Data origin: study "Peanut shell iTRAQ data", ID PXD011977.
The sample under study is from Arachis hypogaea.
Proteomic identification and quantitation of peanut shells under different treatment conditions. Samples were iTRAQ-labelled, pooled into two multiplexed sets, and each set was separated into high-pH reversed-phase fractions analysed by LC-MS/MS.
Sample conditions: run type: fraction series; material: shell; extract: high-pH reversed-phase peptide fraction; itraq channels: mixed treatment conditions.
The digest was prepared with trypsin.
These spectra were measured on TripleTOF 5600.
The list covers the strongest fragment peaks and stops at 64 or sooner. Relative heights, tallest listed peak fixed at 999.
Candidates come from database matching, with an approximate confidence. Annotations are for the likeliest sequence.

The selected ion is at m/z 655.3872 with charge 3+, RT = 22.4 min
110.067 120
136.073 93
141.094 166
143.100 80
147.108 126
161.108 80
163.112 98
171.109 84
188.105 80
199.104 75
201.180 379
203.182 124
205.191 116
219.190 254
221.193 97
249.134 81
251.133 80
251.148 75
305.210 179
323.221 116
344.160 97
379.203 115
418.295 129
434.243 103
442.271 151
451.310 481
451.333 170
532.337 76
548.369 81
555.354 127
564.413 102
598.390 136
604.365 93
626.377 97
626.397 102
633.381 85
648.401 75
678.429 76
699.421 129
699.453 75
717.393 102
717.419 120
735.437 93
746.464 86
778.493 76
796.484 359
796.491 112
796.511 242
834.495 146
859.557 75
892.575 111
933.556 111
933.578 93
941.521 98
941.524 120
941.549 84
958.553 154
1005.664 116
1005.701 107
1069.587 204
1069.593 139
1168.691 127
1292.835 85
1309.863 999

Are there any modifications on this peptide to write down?
Yes. Reportable: an iTRAQ 8-plex tag on the N-terminus and an iTRAQ 8-plex tag on K12.

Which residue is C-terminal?
K, lysine.

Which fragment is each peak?
451.310 y1, 598.390 y2, 699.421 y3, 796.484 y4, 442.271 b1, 555.354 b2, 626.397 b3, 941.524 b6, 1069.593 b7, 305.210 intact tag

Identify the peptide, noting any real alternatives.
[+304.2054]-HLALSDQVPTFK[+304.2054]
Assignment confidence: secure, 99%

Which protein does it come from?
Uncharacterized protein (Ahy_A05g023619, A0A445D4A2), residues 185 to 196 (not unique: other genes encoding it, 1).

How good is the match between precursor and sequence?
theoretical_mz=655.3857; error=+2.3 ppm.